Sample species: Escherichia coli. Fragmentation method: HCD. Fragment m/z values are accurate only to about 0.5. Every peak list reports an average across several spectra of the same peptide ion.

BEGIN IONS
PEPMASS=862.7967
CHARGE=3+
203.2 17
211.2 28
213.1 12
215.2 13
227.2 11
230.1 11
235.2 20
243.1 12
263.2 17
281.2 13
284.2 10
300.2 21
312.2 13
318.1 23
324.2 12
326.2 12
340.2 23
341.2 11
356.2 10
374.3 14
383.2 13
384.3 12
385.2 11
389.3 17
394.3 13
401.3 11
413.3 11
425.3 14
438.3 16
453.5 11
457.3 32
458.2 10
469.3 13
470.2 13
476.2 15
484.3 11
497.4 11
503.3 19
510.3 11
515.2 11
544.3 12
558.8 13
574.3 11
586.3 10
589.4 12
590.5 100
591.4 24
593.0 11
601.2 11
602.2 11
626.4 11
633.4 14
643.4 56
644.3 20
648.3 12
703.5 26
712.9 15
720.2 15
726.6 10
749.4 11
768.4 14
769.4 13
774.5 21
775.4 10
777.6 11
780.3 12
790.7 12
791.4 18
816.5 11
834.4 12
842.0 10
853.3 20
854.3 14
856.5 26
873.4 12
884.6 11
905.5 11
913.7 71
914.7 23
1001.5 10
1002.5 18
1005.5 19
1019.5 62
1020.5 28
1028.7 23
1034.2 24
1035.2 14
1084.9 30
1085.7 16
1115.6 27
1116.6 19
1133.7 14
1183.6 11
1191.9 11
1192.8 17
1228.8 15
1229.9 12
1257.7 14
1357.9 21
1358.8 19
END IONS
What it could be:
  YVGGVDEQGNPIEISDPLL[Label:13C(6)]PVIQK (prob. 0.98)
Mods: a heavy SILAC label on L19 | Chemical formula: C110[13C]6H186N28O38 | Intensity explained: 24% | Cleavages seen: 10 of 23 | Protein match: Uncharacterized oxidoreductase YdfI (ydfI, P77260) | Position in protein: 405-428 | Protein's organism: Escherichia coli
Identified fragments: 703.5 = y6; 913.7 = y8; 457.3 = y8^2+; 1028.7 = y9; 1115.6 = y10; 1228.8 = y11; 1357.9 = y12; 263.2 = b2; 476.2 = b5; 905.5 = b9; 1019.5 = b10; 235.2 = a2; 1002.5 = b10-NH3 or b19^2+; 914.7 = y8 M+1; 1020.5 = b10 M+1; 1229.9 = y11 M+1